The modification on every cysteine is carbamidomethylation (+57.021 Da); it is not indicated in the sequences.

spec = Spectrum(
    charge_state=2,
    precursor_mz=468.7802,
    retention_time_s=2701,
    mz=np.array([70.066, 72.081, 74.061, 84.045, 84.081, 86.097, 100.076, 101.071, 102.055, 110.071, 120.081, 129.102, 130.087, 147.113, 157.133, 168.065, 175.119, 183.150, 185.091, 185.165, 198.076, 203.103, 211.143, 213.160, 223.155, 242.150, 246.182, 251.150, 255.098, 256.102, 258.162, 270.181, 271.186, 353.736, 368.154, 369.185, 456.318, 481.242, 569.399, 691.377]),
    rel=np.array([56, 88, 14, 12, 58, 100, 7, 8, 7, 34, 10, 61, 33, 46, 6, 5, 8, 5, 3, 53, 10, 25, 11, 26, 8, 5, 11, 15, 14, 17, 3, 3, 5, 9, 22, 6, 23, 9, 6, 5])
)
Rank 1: TEHIPLVK
Estimated confidence: 99%
Backbone bonds with an ion: 5 of 7 | Organism: Taeniopygia guttata | Observed mass: 935.546 Da
Peak assignments:
  86.097 imm. L/I
  72.081 imm. V
  129.102 y1-H2O
  84.081 imm. K-NH3
  70.066 imm. P
  185.165 int(LV-CO)
  147.113 y1
  110.071 imm. H
  130.087 y1-NH3
  213.160 int(LV)
  203.103 a2
  456.318 y4
  368.154 b3
  251.150 int(HI)
  74.061 a1
  84.045 imm. E-H2O
  246.182 y2
  211.143 int(IP)
  353.736 y6++
  481.242 b4
  223.155 int(HI-CO)
  102.055 imm. E
  569.399 y5
  183.150 int(IP-CO)
  691.377 b6

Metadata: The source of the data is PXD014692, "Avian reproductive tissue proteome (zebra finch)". The sample was prepared from Taeniopygia guttata. The proteins had been digested by trypsin. Instrument: Q Exactive; fragmentation: HCD.